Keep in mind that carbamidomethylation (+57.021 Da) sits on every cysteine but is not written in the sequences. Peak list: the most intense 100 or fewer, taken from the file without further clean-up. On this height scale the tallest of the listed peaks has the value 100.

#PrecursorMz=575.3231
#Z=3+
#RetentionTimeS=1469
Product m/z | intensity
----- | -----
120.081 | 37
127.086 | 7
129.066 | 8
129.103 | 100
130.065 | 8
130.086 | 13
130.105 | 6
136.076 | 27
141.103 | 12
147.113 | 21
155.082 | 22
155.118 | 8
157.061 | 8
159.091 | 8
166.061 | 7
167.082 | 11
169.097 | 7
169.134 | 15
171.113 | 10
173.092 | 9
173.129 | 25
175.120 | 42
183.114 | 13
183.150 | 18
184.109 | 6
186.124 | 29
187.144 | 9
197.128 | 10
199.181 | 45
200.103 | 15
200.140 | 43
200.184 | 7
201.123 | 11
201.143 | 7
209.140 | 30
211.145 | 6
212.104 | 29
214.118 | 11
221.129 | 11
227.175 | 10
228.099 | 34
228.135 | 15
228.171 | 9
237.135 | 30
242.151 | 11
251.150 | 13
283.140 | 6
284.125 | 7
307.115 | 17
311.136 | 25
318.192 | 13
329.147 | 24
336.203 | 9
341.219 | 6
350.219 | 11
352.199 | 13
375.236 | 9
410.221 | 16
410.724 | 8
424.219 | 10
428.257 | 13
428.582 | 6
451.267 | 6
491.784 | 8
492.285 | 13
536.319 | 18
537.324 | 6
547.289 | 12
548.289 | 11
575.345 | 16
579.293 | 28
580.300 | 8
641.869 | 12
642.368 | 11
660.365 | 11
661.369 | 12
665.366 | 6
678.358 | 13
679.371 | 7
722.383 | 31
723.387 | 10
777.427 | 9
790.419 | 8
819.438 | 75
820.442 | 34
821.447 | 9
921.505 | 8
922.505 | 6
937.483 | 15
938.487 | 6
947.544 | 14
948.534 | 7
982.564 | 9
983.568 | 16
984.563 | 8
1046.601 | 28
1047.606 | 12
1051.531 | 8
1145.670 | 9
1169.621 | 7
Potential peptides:
  [Formyl]-AGATIHVVKPGETLFR, 85%
Mods: formylation on the N-terminus; Share of listed intensity explained: 38%; Bonds covered: 12 of 15; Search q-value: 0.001; Protein match: LysM domain-containing protein (NITMOv2_2298, A0A0K2GCW8); Protein positions: 169-184; Protein's organism: Nitrospira moscoviensis; Measured neutral mass: 1722.947 Da; Order taken from the database: A1-G2, T13-F15
Fragment assignments:
| m/z | ion |
|---|---|
| 175.120 | y1 |
| 536.319 | y4 |
| 665.366 | y5 |
| 722.383 | y6 |
| 819.438 | y7 |
| 410.221 | y7^2 |
| 1046.601 | y9 |
| 1145.670 | y10 |
| 641.869 | y11^2 |
| 157.061 | b2 |
| 228.099 | b3 |
| 329.147 | b4 |
| 579.293 | b6 |
| 678.358 | b7 |
| 777.427 | b8 |
| 311.136 | b4-18 |
| 424.219 | b5-18 |
| 129.066 | a2 |
| 200.103 | a3 |
| 284.125 | PGE internal |
| 336.203 | HVV internal |
| 350.219 | IHV internal |
| 352.199 | TIH internal |
| 451.267 | TIHV internal |
| 120.081 | Imm-F |
| 410.724 | y7^2+i |
| 537.324 | y4+i |
| 580.300 | b6+i |
| 642.368 | y11^2+i |
| 723.387 | y6+i |
| 820.442 | y7+i |
| 821.447 | y7+2i |
| 1047.606 | y9+i |

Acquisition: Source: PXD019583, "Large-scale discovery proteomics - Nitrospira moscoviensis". Derived from Nitrospira moscoviensis. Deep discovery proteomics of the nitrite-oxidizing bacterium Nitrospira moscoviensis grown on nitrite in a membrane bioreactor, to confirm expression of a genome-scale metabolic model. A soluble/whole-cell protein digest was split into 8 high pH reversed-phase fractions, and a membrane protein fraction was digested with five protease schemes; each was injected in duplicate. Protein cleavage by trypsin. Measurements were performed with Q Exactive as the instrument.